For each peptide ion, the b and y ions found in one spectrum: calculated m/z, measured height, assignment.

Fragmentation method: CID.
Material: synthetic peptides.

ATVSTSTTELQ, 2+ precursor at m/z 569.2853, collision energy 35
260.160	21	y2
272.160	3	b3
359.193	7	b4
389.203	9	y3
460.240	18	b5
490.251	41	y4
547.272	34	b6
591.298	24	y5
648.320	18	b7
678.330	43	y6
749.368	10	b8
779.378	15	y7
866.410	22	y8
878.410	26	b9
965.479	3	y9
991.494	100	b10

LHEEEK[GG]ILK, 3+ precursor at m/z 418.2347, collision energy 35
147.113	29	y1
251.150	20	b2
260.197	34	y2
308.213	10	y4^2
319.643	3	b5^2
373.281	42	y3
380.193	100	b3
437.256	2	y6^2
440.712	28	b6^2
497.254	40	b7^2
501.777	11	y7^2
509.235	13	b4
553.796	53	b8^2
570.306	72	y8^2
615.419	8	y4
638.278	19	b5
880.416	6	b6
993.500	3	b7

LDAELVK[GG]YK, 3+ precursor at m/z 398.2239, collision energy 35
147.113	4	y1
229.118	20	b2
276.661	9	y3^2
300.155	3	b3
310.176	45	y2
326.195	15	y4^2
382.737	15	y5^2
429.198	19	b4
442.248	4	b7^2
447.258	4	y6^2
482.777	75	y7^2
523.779	7	b8^2
540.290	62	y8^2
542.282	58	b5
552.314	100	y3
641.350	10	b6
651.382	13	y4
764.466	7	y5

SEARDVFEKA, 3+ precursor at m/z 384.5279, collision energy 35
217.082	24	b2
218.150	5	y2
222.614	1	b4^2
247.634	6	y4^2
280.127	2	b5^2
288.119	7	b3
297.168	2	y5^2
329.661	17	b6^2
347.193	6	y3
354.682	10	y6^2
403.196	3	b7^2
432.732	3	y7^2
444.220	5	b4
468.251	100	y8^2
494.261	28	y4
531.764	1	b9^2
532.772	9	y9^2
559.247	1	b5
658.315	6	b6

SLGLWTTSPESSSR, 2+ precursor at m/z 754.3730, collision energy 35
258.145	11	b3
262.151	1	y2
349.183	3	y3
371.229	14	b4
436.215	14	y4
557.308	27	b5
565.258	4	y5
569.262	9	y10^2
625.804	5	y11^2
654.315	11	y12^2
658.356	13	b6
662.310	72	y6
710.857	2	y13^2
749.342	23	y7
846.436	12	b8
850.390	58	y8
951.438	100	y9
1072.531	3	b10
1137.517	76	y10
1159.563	2	b11
1246.595	1	b12
1250.601	1	y11
1307.623	4	y12

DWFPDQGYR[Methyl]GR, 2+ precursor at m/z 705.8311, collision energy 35
302.114	3	b2
375.704	28	y6^2
449.182	2	b3
481.744	6	y8^2
546.235	2	b4
555.278	4	y9^2
648.318	100	y10^2
661.262	2	b5
750.401	7	y6
962.480	2	y8

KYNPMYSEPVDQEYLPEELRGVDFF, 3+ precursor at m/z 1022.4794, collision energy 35
313.155	2	y2
428.182	3	y3
584.271	2	y5
605.284	28	b10^2
634.302	3	b5
661.343	6	y11^2
662.798	2	b11^2
726.827	2	b12^2
740.373	9	y6
742.875	2	y12^2
791.348	9	b13^2
797.365	10	b6
807.396	2	y13^2
853.457	8	y7
871.425	5	y14^2
872.880	18	b14^2
884.397	4	b7
929.422	75	b15^2
977.948	2	b16^2
978.473	1	y16^2
982.499	7	y8
1013.440	7	b8
1042.469	2	b17^2
1091.521	3	y18^2
1106.991	5	b18^2
1111.542	4	y9
1135.037	7	y19^2
1163.533	8	b19^2
1208.595	100	y10
1209.561	71	b10
1216.568	5	y20^2
1241.583	28	b20^2
1270.094	3	b21^2
1319.628	64	b22^2
1321.679	21	y11
1324.588	4	b11
1330.615	5	y22^2
1377.142	36	b23^2
1450.676	7	b24^2
1452.646	3	b12
1484.742	4	y12
1581.689	2	b13
1744.752	2	b14
1857.836	9	b15

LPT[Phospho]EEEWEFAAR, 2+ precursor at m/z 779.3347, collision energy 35
246.156	9	y2
317.193	20	y3
390.195	1	y6^2
392.158	13	b3
454.717	12	y7^2
464.262	57	y4
519.238	4	y8^2
521.201	9	b4
583.759	5	y9^2
593.304	47	y5
650.243	23	b5
674.266	46	y10^2
722.793	100	y11^2
908.426	63	y7
965.365	4	b7
1037.469	46	y8
1094.408	5	b8
1166.511	29	y9
1241.476	3	b9
1312.513	3	b10
1347.525	4	y10
1383.550	5	b11
1444.578	2	y11

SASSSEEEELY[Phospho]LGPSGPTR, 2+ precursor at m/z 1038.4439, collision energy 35
373.219	4	y3
430.241	8	y4
514.234	2	y9^2
517.273	3	y5
549.215	3	b6
570.776	2	y10^2
614.326	54	y6
635.297	3	y11^2
671.347	100	y7
678.258	5	b7
699.819	1	y12^2
764.340	2	y13^2
784.431	70	y8
807.300	7	b8
828.861	3	y14^2
872.377	6	y15^2
915.893	13	y16^2
936.343	15	b9
959.409	8	y17^2
1027.461	48	y9
1049.427	6	b10
1140.545	28	y10
1269.588	8	y11
1292.457	37	b11
1398.630	10	y12
1405.541	47	b12
1462.562	40	b13
1527.673	8	y13
1559.615	2	b14
1646.647	4	b15
1656.715	3	y14
1703.668	2	b16
1830.779	2	y16
1901.769	3	b18

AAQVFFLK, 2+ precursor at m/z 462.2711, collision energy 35
143.081	8	b2
147.113	4	y1
260.197	7	y2
271.140	23	b3
370.208	17	b4
391.234	100	y6^2
407.265	15	y3
426.753	12	y7^2
517.277	8	b5
554.334	39	y4
653.402	61	y5
664.345	4	b6
777.429	11	b7
781.461	40	y6
852.498	1	y7

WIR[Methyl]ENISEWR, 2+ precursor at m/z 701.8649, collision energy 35
300.171	2	b2
361.198	66	y2
457.248	1	b7^2
470.287	2	b3
490.241	2	y3
552.283	5	y8^2
577.273	5	y4
599.330	4	b4
608.825	2	y9^2
614.809	2	b9^2
690.357	4	y5
713.373	2	b5
804.400	8	y6
826.457	6	b6
913.489	7	b7
933.442	16	y7
1042.532	100	b8
1228.611	10	b9

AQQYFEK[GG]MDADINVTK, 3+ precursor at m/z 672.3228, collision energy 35
200.103	11	b2
248.160	9	y2
328.162	16	b3
347.229	4	y3
380.714	1	y7^2
438.227	2	y8^2
461.272	20	y4
491.225	17	b4
503.747	12	y9^2
505.241	9	b7^2
570.761	10	b8^2
574.356	24	y5
624.816	33	y10^2
628.274	52	b9^2
638.293	18	b5
663.793	19	b10^2
689.383	57	y6
721.306	15	b11^2
760.420	54	y7
762.872	38	y12^2
767.336	23	b6
777.848	7	b12^2
834.870	3	b13^2
844.403	56	y13^2
875.447	77	y8
884.404	14	b14^2
908.433	100	y14^2
934.928	10	b15^2
1006.487	23	y9
1009.474	10	b7
1140.514	4	b8
1441.605	1	b11

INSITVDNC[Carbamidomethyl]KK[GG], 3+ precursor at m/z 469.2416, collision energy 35
228.134	18	b2
261.156	4	y1
275.144	1	y3^2
315.166	5	b3
332.166	9	y4^2
389.251	15	y2
428.250	3	b4
439.213	9	y6^2
489.737	41	y7^2
529.298	2	b5
546.279	18	y8^2
549.281	5	y3
573.285	1	b10^2
589.795	100	y9^2
628.366	4	b6
646.817	58	y10^2
663.324	7	y4
743.393	2	b7
778.351	10	y5
877.420	2	y6
978.467	2	y7

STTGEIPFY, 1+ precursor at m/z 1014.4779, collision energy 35
329.150	5	y2
426.202	100	y3
476.199	7	b5
539.286	17	y4
589.283	77	b6
668.329	2	y5
686.336	3	b7
725.350	1	y6
826.398	11	y7
833.404	30	b8